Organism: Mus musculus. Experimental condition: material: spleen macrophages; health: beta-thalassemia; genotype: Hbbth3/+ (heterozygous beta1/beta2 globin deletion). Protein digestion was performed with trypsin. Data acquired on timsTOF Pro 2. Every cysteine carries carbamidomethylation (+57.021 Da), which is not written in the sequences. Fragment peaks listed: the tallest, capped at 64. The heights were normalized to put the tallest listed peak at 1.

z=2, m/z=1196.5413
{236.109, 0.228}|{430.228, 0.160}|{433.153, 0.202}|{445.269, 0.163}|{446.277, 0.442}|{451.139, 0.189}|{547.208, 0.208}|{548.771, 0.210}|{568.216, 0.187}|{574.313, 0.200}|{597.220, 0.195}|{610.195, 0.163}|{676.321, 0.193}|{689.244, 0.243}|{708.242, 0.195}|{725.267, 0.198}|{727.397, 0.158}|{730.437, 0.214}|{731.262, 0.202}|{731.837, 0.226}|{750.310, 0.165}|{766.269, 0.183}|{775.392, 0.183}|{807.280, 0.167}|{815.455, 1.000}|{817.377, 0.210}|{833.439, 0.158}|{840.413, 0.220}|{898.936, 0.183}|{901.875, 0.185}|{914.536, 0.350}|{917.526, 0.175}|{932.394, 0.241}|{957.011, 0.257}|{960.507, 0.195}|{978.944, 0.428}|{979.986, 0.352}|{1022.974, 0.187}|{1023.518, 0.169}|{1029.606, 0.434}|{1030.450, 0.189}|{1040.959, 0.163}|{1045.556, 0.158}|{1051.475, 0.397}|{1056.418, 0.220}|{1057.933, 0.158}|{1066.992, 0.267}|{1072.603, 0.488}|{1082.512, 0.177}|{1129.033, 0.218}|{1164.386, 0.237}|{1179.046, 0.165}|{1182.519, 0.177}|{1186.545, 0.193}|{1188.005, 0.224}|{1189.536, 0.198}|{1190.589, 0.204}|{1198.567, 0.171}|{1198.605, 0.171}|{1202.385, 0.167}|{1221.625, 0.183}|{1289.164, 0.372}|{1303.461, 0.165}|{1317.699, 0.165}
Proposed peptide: YQGSCGACW(diox)AFSAVGALEGQLK
Estimated probability: 35%
Alternatives: none close
Precursor neutral mass: 2391.068 Da
Assignments:
{236.109, 0.228} [?]|{430.228, 0.160} [?]|{433.153, 0.202} [?]|{445.269, 0.163} [y4]|{446.277, 0.442} [?]|{451.139, 0.189} [?]|{547.208, 0.208} [?]|{548.771, 0.210} [?]|{568.216, 0.187} [?]|{574.313, 0.200} [y5]|{597.220, 0.195} [?]|{610.195, 0.163} [?]|{676.321, 0.193} [?]|{689.244, 0.243} [?]|{708.242, 0.195} [?]|{725.267, 0.198} [?]|{727.397, 0.158} [?]|{730.437, 0.214} [?]|{731.262, 0.202} [?]|{731.837, 0.226} [?]|{750.310, 0.165} [?]|{766.269, 0.183} [?]|{775.392, 0.183} [?]|{807.280, 0.167} [?]|{815.455, 1.000} [y8]|{817.377, 0.210} [?]|{833.439, 0.158} [?]|{840.413, 0.220} [?]|{898.936, 0.183} [y17++]|{901.875, 0.185} [?]|{914.536, 0.350} [y9]|{917.526, 0.175} [?]|{932.394, 0.241} [?]|{957.011, 0.257} [?]|{960.507, 0.195} [?]|{978.944, 0.428} [y18++]|{979.986, 0.352} [?]|{1022.974, 0.187} [?]|{1023.518, 0.169} [?]|{1029.606, 0.434} [?]|{1030.450, 0.189} [?]|{1040.959, 0.163} [?]|{1045.556, 0.158} [?]|{1051.475, 0.397} [?]|{1056.418, 0.220} [?]|{1057.933, 0.158} [?]|{1066.992, 0.267} [?]|{1072.603, 0.488} [y11]|{1082.512, 0.177} [?]|{1129.033, 0.218} [?]|{1164.386, 0.237} [?]|{1179.046, 0.165} [?]|{1182.519, 0.177} [?]|{1186.545, 0.193} [?]|{1188.005, 0.224} [precursor-NH3++]|{1189.536, 0.198} [?]|{1190.589, 0.204} [?]|{1198.567, 0.171} [?]|{1198.605, 0.171} [?]|{1202.385, 0.167} [?]|{1221.625, 0.183} [?]|{1289.164, 0.372} [?]|{1303.461, 0.165} [b11-NH3]|{1317.699, 0.165} [?]